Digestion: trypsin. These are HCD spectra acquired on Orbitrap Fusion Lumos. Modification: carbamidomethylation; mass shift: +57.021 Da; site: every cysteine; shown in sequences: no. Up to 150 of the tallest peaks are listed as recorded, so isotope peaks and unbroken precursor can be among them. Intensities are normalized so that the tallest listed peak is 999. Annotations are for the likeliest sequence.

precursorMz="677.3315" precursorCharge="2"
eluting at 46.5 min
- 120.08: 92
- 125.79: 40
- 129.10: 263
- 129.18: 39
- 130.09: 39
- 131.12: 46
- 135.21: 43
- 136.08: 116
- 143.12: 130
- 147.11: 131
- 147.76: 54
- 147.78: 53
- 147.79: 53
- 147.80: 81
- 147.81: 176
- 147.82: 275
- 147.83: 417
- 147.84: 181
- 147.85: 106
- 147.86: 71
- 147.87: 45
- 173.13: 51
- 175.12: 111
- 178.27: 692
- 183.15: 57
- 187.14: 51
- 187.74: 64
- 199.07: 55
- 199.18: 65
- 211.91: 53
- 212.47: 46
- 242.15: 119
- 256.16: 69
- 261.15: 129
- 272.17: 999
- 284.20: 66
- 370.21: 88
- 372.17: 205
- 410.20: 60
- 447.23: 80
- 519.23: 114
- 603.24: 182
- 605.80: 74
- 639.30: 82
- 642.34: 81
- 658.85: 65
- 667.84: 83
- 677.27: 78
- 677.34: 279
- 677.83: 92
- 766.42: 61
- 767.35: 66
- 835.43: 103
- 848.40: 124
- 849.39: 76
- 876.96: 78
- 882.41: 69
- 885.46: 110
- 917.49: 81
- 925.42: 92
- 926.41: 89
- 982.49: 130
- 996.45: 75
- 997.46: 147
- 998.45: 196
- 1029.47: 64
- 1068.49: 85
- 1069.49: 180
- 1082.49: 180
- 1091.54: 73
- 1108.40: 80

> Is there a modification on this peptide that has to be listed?
None.

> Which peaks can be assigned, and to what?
{"175.12": "y1 +R", "272.17": "y2 +P", "835.43": "y7", "982.49": "y8 +F", "372.17": "b3 +AYH", "519.23": "b4 +F", "767.35": "b6 +FT", "1082.49": "b9 +VTD", "848.40": "b7-H2O", "120.08": "Imm-F", "136.08": "Imm-Y", "849.39": "b7-H2O isotope"}

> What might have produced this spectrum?
AYHFFTVTDPR (99%)

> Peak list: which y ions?
y1, y2, y7 and y8.